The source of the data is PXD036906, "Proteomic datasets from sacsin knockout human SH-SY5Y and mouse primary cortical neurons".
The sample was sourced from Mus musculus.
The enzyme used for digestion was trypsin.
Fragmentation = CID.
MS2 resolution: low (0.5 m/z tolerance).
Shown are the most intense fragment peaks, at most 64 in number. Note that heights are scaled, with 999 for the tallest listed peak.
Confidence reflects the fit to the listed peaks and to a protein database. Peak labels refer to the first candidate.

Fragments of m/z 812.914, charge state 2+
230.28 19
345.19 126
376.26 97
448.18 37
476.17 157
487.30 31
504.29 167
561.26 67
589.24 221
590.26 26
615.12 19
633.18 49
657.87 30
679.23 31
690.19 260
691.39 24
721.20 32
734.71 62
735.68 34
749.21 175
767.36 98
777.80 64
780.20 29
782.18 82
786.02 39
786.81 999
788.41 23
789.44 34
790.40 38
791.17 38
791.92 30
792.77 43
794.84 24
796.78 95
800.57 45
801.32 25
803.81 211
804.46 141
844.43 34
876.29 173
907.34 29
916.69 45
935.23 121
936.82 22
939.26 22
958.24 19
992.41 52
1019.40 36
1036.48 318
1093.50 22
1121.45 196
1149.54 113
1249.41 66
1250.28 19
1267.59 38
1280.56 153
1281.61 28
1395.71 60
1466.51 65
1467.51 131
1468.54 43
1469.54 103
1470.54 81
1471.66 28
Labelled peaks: 376.26 is y_1 +K(+229.16), 504.29 is y_2 +Q, 633.18 is y_3 +E, 690.19 is y_4 +G, 876.29 is y_5 +W, 1036.48 is y_6 +C(+57.02), 1149.54 is y_7 +I, 1280.56 is y_8 +M, 345.19 is b_1 +(+229.16)-D, 476.17 is b_2 +M, 589.24 is b_3 +I, 749.21 is b_4 +C(+57.02), 935.23 is b_5 +W, 992.41 is b_6 +G, 1121.45 is b_7 +E, 1249.41 is b_8 +Q, 487.30 is y_2-NH3, 1019.40 is y_6-NH3, 448.18 is a_2, 561.26 is a_3, 721.20 is a_4, 907.34 is a_5, 1093.50 is a_7, 803.81 is p-H2O++, 590.26 is b_3 isotope, 691.39 is y_4 isotope, 1250.28 is b_8 isotope, 1281.61 is y_8 isotope
Plausible peptides:
1. (+229.16)-DMIC(+57.02)WGEQK(+229.16) | 99%
Mods: a TMT 6/10/11-plex tag on the N-terminus, carbamidomethylation on C4 and a TMT 6/10/11-plex tag on K9
Chemical formula: C65[13C]8H115N15[15N]2O20S2
Explained intensity: 52%
Backbone bonds with an ion: 8 of 8
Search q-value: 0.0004
Organism: Mus musculus
Precursor neutral mass: 1623.813 Da